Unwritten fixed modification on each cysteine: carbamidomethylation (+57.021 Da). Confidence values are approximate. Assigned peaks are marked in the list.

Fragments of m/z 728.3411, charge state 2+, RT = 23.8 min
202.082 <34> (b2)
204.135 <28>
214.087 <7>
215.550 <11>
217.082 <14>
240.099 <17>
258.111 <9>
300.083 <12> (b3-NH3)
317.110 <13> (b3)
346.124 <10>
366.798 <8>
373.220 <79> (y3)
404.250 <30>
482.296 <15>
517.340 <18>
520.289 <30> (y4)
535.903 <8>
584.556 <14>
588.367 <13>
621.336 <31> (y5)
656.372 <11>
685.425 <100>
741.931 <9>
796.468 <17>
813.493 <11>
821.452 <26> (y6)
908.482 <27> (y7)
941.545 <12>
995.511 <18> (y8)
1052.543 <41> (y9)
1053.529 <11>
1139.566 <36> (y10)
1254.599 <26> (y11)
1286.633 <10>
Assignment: NSDSGSSK(+72.02)TFPTR
Confidence: moderate, 75%

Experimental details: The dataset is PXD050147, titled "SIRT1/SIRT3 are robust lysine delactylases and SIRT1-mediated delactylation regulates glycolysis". Sample origin: Homo sapiens. The proteins had been digested by trypsin. For these measurements the instrument was Q Exactive HF and fragmentation was done by HCD.